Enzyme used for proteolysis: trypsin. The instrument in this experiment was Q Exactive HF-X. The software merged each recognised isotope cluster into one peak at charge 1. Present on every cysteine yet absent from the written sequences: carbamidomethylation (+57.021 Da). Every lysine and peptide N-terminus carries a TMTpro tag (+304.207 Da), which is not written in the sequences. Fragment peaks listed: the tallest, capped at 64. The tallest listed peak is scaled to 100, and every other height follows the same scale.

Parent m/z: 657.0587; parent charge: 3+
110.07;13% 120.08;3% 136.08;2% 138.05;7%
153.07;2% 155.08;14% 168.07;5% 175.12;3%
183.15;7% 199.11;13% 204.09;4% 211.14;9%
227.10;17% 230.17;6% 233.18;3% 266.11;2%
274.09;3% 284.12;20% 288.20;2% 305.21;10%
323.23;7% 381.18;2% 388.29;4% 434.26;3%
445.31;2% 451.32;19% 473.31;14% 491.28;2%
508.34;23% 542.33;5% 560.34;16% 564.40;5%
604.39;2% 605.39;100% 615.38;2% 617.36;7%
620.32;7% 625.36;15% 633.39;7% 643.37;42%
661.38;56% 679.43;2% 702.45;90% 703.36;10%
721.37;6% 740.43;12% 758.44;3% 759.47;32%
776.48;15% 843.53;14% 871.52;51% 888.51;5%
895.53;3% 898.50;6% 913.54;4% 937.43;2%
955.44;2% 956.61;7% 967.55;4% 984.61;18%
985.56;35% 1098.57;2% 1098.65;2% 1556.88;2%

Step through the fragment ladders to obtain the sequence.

The precursor sits at m/z 657.0587 with charge 3+, so the neutral mass is 1968.154 Da.

The y ions, taken from the C-terminus, build up from water plus a proton (19.018):
y1 451.32: +432.30 = K(+304.21)
y2 508.34: +57.02 = G
y3 605.39: +97.05 = P
y4 702.45: +97.06 = P
y5 759.47: +57.02 = G
y6 888.51: +129.04 = E
y7 985.56: +97.05 = P
y8 1098.65: +113.09 = L/I
Delta (MH+ - last y): 870.51 = a gap (residues unknown)

b ions in order from the N-terminus, measured from a proton (1.007):
b2 473.31: +472.30 = tentatively A + P, after taking off the terminal +304.21, order unknown
b3 560.34: +87.03 = S
b4 661.38: +101.04 = T
b5 758.44: +97.06 = P
b6 871.52: +113.08 = L/I
b7 984.61: +113.09 = L/I

Combined: <472.30>STPLLPEGPPGK. These steps give only the mass of each gap. L is written for L/I.

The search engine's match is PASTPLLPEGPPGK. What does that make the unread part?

472.30: (+304.21)-PA, 472.297 by calculation
Calculated mass 1968.154 Da; observed 1968.154 Da.

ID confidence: very strong
Explained peaks: 155.08 internal GP; 183.15 internal PL-CO; 199.11 internal TP; 211.14 internal PL; 227.10 internal PE; 266.11 internal PEG-H2O; 284.12 internal PEG; 305.21 whole tag; 381.18 internal PEGP; 445.31 a2; 451.32 y1; 473.31 b2; 508.34 y2; 542.33 b3-H2O; 560.34 b3; 605.39 y3; 633.39 a4; 643.37 b4-H2O; 661.38 b4; 702.45 y4; 740.43 b5-H2O; 758.44 b5; 759.47 y5; 843.53 a6; 871.52 b6; 888.51 y6; 956.61 a7; 967.55 y7-H2O; 984.61 b7; 985.56 y7; 1098.65 y8